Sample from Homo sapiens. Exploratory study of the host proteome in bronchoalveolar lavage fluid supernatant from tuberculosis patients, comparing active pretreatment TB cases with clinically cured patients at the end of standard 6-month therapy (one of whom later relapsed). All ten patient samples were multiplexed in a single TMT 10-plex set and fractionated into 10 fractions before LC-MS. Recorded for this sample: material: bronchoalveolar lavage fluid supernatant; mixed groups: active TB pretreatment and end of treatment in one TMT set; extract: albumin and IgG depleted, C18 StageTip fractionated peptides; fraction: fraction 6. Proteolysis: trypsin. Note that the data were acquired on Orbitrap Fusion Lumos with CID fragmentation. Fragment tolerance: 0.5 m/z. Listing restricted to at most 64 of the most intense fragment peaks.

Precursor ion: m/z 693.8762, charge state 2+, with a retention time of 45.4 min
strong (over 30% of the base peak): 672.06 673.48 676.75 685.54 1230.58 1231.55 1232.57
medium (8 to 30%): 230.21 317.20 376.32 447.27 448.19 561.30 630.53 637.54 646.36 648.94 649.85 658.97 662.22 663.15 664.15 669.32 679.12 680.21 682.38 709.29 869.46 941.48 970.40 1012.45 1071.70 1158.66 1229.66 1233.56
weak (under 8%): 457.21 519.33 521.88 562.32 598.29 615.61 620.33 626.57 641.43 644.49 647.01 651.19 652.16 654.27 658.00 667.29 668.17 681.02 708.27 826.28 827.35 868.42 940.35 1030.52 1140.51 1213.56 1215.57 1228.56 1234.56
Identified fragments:
447.27  y2
376.32  y1
561.30  y3
317.20  b1
708.27  y4
519.33  b3
868.42  y5
562.32  y3 iso1
826.28  b5
940.35  b6
Assignment: [+229.1629]-STTC[+57.0215]FNAK[+229.1629] (confidence 0.85); or none of these (confidence 0.15)
Mods: a TMT 6/10/11-plex tag on the N-terminus, carbamidomethylation on C4 and a TMT 6/10/11-plex tag on K8
Formula: C54[13C]8H101N13[15N]2O18S
Theoretical neutral mass: 1385.7379 Da
Share of listed intensity explained: 10%
Protein: Vitamin D-binding protein (GC, P02774)
Taxon: Homo sapiens
Neutral mass: 1385.738 Da
Specificity: one end was not made by the enzyme
Order not fixed by the main ion series: none